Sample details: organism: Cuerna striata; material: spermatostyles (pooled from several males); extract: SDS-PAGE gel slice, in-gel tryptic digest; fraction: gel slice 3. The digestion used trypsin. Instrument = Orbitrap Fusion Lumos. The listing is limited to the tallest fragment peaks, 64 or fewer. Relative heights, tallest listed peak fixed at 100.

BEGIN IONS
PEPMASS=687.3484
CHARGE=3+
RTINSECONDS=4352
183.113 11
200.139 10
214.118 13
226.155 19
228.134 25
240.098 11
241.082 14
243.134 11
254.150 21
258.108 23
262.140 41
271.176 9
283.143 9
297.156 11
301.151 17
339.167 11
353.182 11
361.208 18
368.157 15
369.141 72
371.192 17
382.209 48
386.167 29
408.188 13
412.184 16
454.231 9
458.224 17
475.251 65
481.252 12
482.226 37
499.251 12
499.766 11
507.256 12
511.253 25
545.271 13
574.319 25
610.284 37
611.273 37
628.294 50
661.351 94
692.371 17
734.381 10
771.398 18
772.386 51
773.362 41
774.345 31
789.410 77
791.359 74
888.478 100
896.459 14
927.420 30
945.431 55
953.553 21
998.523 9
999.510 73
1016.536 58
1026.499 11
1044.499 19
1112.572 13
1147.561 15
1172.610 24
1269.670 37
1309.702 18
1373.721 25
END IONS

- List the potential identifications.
  QEQLEYPGVQVQSVNVDK [99%]

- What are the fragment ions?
  y8 (888.478), y6 (661.351), y7 (789.410), b6 (791.359), y9-NH3 (999.510), b3-NH3 (369.141), y4 (475.251), y9 (1016.536), b8 (945.431), y7-NH3 (772.386), b5 (628.294), int. PGVQ (382.209), y2 (262.140), b4-NH3 (482.226), b5-H2O (610.284), y12 (1269.670), b5-NH3 (611.273), b8-H2O (927.420), b3 (386.167), y5 (574.319), int. VQ (228.134), b2 (258.108), int. PGV (254.150), b9 (1044.499), y3 (361.208), y7-H2O (771.398), int. SVN (301.151), y4-NH3 (458.224), int. EQL (371.192), b3-H2O (368.157), b2-NH3 (241.082), int. VN (214.118), b4 (499.251), int. EQL-H2O (353.182), b9-H2O (1026.499), int. LE (243.134), b2-H2O (240.098), y9-H2O++ (499.766), int. VQ-CO (200.139), int. SVN-H2O (283.143), y9-H2O (998.523)

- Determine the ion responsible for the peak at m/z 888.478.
  At m/z 888.478: y8, corresponding to the last 8 residues (VQSVNVDK), charge 1+.

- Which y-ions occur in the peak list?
  y2, y3, y4, y5, y6, y7, y8, y9 and y12.

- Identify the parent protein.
  Hemocyanin/hexamerin middle domain-containing protein (g.40478, A0A1B6FQ89, Cuerna arida), residues 439 to 456.

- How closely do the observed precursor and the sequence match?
  Compared with the calculated m/z (687.3480), the error amounts to +0.6 ppm.